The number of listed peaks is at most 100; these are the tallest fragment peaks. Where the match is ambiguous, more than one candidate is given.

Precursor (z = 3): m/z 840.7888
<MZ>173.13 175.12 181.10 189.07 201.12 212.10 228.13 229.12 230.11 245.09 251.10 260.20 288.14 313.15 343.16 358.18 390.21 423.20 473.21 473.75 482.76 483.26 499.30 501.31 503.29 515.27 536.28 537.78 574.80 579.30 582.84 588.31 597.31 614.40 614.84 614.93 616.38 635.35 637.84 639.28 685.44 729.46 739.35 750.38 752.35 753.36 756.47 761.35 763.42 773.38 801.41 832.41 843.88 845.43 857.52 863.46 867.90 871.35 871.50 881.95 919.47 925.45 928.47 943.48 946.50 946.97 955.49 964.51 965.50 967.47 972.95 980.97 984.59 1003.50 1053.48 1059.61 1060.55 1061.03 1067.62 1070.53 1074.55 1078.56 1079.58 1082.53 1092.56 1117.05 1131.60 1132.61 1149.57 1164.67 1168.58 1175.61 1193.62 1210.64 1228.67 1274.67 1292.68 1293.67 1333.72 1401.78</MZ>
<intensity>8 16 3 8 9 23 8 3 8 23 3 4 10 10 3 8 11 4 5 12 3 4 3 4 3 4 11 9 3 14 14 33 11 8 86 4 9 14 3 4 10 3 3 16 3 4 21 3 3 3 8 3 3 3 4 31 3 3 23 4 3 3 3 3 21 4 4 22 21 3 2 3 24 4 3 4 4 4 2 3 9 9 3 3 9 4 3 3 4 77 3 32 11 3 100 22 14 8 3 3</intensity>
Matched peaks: {"175.12": "y1 +R", "501.31": "y4 +QVV", "614.40": "y5 +L", "685.44": "y6 +A", "756.47": "y7 +A", "871.50": "y8 +D", "984.59": "y9 +L", "1228.67": "y11 +PM(ox)", "614.84": "y11^2", "423.20": "b4", "212.10": "b4^2", "536.28": "b5 +I", "635.35": "b6 +V", "750.38": "b7 +D", "863.46": "b8 +L", "964.51": "b9 +T", "482.76": "b9^2", "1092.56": "b10 +Q", "1193.62": "b11 +T", "597.31": "b11^2", "1292.68": "b12 +V", "1074.55": "b20^2", "1067.62": "y10-CH4SO", "1164.67": "y11-CH4SO", "582.84": "y11-CH4SO^2", "946.50": "b9-H2O", "473.75": "b9-H2O^2", "537.78": "b10-H2O^2", "1175.61": "b11-H2O", "588.31": "b11-H2O^2", "1274.67": "b12-H2O", "637.84": "b12-H2O^2", "173.13": "internal TV-CO", "201.12": "internal TV", "228.13": "internal QV", "229.12": "internal DL", "230.11": "internal TQ", "245.09": "internal PM(ox)", "358.18": "internal PM(ox)L", "473.21": "internal PM(ox)LD"}
Match: N(deam)GIHIVDLTQTVPM(ox)LDAALQVVR, probable
Chemical formula: C110H186N30O35S
Calculated mass: 2519.3418 Da
Precursor error: +1.1 ppm
Matched intensity: 74%
Backbone bonds with an ion: 17 of 22
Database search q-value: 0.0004
Species: Paracoccus denitrificans
Measured neutral mass: 2519.345 Da
Order not fixed by the main ion series: N1-H4, P13-M14

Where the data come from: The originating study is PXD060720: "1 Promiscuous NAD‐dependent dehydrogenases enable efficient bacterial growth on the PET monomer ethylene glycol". Sample from Paracoccus denitrificans SD1. Recorded for this sample: material: cells. Peptides were produced with trypsin as the protease. Instrument = Orbitrap Exploris 480; fragmentation = HCD.